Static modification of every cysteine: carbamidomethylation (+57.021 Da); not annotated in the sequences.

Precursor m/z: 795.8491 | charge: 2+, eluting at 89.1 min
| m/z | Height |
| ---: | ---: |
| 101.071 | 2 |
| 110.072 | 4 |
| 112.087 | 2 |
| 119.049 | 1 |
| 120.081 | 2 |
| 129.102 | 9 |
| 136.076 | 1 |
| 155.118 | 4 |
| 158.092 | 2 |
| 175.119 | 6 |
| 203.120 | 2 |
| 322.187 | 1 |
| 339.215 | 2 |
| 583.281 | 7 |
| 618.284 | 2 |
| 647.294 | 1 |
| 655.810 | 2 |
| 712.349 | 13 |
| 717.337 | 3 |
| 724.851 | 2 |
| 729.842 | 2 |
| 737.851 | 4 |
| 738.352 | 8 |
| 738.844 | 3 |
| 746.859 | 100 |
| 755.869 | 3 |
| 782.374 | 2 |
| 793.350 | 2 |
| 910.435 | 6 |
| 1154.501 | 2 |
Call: S(ph)LREDQQSFTGSR
Estimated confidence: 99%
Mods: phosphorylation on S1
Calculated monoisotopic mass: 1589.6835 Da
Error: +0.1 ppm
Bond coverage: 6 of 12
Protein's organism: Homo sapiens
Measured neutral mass: 1589.684 Da
Fragment ions: 746.86 (precursor-H3PO4 2+), 712.35 (y12 2+), 583.28 (b5-H3PO4), 910.44 (y8), 175.12 (y1), 101.07 (imm Q), 1154.50 (y10), 655.81 (y11 2+), 782.37 (y7), 120.08 (imm F), 158.09 (y1-NH3), 112.09 (imm R-NH3), 339.22 (b3-H3PO4), 647.29 (y11-NH3 2+)

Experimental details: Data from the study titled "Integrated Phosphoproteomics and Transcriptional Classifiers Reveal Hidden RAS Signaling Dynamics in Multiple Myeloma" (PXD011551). Material from Homo sapiens was analysed. Sample conditions: health: multiple myeloma; strain: AMO-1; extract: phosphopeptide enrichment (Fe3+-IMAC). Enzyme used for proteolysis: trypsin. The spectra come from Q Exactive Plus, and fragmentation was by HCD.